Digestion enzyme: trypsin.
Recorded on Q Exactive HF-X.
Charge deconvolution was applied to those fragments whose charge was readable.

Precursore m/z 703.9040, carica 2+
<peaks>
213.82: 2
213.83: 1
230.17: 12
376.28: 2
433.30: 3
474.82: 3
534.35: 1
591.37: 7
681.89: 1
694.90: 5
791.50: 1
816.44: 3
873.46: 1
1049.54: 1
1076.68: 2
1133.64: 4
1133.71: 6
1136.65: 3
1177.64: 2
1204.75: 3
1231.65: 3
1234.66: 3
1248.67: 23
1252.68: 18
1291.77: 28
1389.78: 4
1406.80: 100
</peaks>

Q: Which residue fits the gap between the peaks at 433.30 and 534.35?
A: The spacing comes out at 101.05. That corresponds to threonine (T), residue mass 101.05.

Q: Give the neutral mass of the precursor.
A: Applying (m/z − 1.00728) × 2 yields 1405.793 Da.

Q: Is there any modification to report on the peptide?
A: Yes, the peptide has a TMT 6/10/11-plex tag on K6 and a TMT 6/10/11-plex tag on K10.

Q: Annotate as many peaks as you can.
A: 1406.80 (precursor) | 1291.77 (y9) | 230.17 (whole tag) | 591.37 (y4) | 1133.71 (y7) | 694.90 (precursor-H2O²⁺) | 474.82 (y5²⁺) | 433.30 (y2) | 1204.75 (y8) | 816.44 (b6) | 1076.68 (y6) | 376.28 (y1) | 534.35 (y3) | 873.46 (b7)

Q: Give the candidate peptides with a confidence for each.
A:
1. DSAGQK[TMT6plex]GTGK[TMT6plex]	0.99